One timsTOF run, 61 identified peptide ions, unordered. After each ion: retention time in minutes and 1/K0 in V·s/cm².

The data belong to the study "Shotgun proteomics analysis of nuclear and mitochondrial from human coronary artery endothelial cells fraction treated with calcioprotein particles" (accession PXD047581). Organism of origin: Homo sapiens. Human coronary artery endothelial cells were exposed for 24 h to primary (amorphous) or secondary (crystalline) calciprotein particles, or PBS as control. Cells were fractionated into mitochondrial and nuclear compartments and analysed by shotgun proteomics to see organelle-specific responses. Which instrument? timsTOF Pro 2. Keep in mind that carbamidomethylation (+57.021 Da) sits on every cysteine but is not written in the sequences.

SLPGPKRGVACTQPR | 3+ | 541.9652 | 9.1 min | 0.867
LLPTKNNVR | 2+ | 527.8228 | 9.1 min | 0.903
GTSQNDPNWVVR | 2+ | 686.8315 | 18.4 min | 0.943
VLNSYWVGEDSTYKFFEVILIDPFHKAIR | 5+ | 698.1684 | 52.2 min | 0.938
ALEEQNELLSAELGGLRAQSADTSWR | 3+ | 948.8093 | 42.8 min | 1.020
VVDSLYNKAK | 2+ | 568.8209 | 10.4 min | 0.941
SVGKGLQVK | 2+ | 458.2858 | 8.3 min | 0.831
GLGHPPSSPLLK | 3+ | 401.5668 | 18.6 min | 0.709
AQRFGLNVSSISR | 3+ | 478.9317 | 22.5 min | 0.769
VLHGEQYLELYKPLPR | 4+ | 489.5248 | 30.0 min | 0.848
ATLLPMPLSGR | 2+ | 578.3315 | 38.5 min | 0.894
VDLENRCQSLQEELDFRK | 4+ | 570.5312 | 28.0 min | 0.810
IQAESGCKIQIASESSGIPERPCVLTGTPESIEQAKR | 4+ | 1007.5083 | 31.0 min | 1.067
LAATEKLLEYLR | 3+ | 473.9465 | 38.6 min | 0.782
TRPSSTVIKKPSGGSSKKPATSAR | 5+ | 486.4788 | 7.7 min | 0.870
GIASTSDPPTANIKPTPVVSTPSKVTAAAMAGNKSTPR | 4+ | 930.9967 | 28.0 min | 1.159
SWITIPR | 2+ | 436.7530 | 30.8 min | 0.768
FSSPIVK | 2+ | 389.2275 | 16.5 min | 0.761
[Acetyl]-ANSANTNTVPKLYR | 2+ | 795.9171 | 21.7 min | 1.055
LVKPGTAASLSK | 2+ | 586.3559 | 11.0 min | 0.916
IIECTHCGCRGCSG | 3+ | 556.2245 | 8.0 min | 0.796
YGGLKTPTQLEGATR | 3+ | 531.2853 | 19.2 min | 0.775
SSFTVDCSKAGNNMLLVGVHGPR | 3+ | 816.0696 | 30.3 min | 1.066
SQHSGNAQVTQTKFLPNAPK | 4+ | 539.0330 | 15.6 min | 0.858
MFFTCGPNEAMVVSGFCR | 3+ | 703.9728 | 45.3 min | 0.977
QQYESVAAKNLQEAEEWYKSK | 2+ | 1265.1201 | 32.5 min | 1.271
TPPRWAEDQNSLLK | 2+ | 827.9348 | 22.7 min | 1.061
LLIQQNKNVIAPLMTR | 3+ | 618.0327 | 34.7 min | 0.897
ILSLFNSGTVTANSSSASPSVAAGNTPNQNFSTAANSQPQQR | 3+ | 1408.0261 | 40.5 min | 1.195
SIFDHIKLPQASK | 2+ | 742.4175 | 30.9 min | 1.001
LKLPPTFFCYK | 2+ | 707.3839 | 37.0 min | 0.991
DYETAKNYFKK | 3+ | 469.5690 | 12.4 min | 0.737
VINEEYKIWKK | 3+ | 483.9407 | 15.9 min | 0.755
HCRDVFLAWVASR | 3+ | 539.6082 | 32.3 min | 0.776
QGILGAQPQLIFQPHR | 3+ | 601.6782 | 38.0 min | 0.888
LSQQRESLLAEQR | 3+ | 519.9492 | 12.6 min | 0.821
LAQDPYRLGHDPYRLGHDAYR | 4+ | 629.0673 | 19.5 min | 0.897
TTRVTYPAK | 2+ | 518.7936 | 8.2 min | 0.872
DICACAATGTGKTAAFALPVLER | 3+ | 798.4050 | 41.4 min | 1.076
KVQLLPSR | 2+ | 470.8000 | 13.5 min | 0.818
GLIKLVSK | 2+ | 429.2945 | 16.9 min | 0.793
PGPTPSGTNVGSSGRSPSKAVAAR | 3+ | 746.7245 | 10.0 min | 0.966
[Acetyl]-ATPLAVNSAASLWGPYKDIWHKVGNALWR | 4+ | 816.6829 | 51.7 min | 0.952
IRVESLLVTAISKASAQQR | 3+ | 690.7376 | 38.8 min | 1.005
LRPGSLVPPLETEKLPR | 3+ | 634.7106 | 30.5 min | 0.940
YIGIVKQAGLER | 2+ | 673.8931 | 20.6 min | 1.014
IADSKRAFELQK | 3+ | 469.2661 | 11.3 min | 0.827
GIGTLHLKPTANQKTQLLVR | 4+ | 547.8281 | 22.2 min | 0.875
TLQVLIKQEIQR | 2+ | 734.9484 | 26.8 min | 1.049
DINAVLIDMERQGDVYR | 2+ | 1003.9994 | 43.5 min | 1.217
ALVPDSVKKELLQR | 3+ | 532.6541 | 27.2 min | 0.819
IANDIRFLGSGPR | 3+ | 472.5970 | 24.4 min | 0.747
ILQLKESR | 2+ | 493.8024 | 11.1 min | 0.870
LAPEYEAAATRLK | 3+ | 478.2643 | 19.2 min | 0.803
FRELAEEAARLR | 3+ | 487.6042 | 18.9 min | 0.814
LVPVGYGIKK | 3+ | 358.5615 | 16.6 min | 0.714
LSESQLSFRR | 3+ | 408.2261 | 15.8 min | 0.732
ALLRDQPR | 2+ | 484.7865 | 9.0 min | 0.876
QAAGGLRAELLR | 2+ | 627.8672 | 18.8 min | 0.980
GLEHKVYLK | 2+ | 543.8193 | 9.5 min | 0.892
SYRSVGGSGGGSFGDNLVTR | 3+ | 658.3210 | 20.2 min | 0.834